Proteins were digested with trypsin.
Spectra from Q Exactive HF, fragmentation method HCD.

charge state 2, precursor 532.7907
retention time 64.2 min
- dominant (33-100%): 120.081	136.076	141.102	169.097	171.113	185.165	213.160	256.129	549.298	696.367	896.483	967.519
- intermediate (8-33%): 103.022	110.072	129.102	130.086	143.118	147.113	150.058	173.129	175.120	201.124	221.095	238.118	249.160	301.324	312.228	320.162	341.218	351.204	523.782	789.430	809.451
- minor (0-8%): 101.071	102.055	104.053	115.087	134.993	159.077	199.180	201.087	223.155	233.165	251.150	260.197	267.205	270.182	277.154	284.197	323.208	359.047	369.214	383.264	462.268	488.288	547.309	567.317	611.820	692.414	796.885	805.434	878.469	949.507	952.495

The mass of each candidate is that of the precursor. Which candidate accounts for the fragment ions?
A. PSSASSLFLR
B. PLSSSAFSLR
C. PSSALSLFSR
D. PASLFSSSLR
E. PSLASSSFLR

PASLFSSSLR, option D. The number of matched b and y ions is 2 for A, 2 for B, 2 for C, 10 for D and 4 for E.

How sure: confident
Ions assigned: immonium F at 120.081, a(2)+ at 141.102, int(AS) at 159.077, b(2)+ at 169.097, int(SL-CO) at 173.129, y(1)+ at 175.120, int(SL) at 201.124, b(3)-H2O+ at 238.118, b(3)+ at 256.129, a(4)+ at 341.218, b(4)-H2O+ at 351.204, b(4)+ at 369.214, y(4)+ at 462.268, precursor-H2O++ at 523.782, y(5)+ at 549.298, y(6)+ at 696.367, y(7)+ at 809.451, y(8)-H2O+ at 878.469, y(8)+ at 896.483, y(9)-H2O+ at 949.507, y(9)+ at 967.519